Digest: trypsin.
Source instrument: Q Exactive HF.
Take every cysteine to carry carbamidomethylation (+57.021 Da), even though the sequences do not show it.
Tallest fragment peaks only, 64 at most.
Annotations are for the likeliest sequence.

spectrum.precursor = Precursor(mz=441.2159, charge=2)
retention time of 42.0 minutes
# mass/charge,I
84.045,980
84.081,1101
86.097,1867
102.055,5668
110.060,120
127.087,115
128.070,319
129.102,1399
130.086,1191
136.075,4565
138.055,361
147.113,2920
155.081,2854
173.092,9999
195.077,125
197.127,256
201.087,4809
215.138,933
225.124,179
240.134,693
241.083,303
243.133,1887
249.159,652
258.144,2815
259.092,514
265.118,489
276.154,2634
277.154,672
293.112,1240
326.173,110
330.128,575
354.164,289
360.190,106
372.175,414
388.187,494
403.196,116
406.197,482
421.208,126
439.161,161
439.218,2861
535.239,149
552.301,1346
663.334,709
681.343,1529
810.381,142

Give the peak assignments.
ion	m/z
y1	147.113
y2	276.154
y3	439.218
y4	552.301
y5	681.343
y6	810.381
b2	201.087
b3	330.128
y1-H2O	129.102
y1-NH3	130.086
y2-H2O	258.144
y3-H2O	421.208
y5-H2O	663.334
a2	173.092
int EL-CO	215.138
int EL-H2O	225.124
int EE-H2O	241.083
int EL	243.133
int LY-CO	249.159
int EE	259.092
int YE-CO	265.118
int LY	277.154
int YE	293.112
int EEL-H2O	354.164
int EEL	372.175
int ELY-H2O	388.187
int ELY	406.197
int EELY	535.239
Imm-E-H2O	84.045
Imm-K-NH3	84.081
Imm-L/I	86.097
Imm-E	102.055
Imm-Y	136.075

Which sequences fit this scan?
1) AEELYEK | almost certain, 99%

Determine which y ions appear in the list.
y1, y2, y3, y4, y5 and y6.

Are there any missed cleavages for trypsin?
None.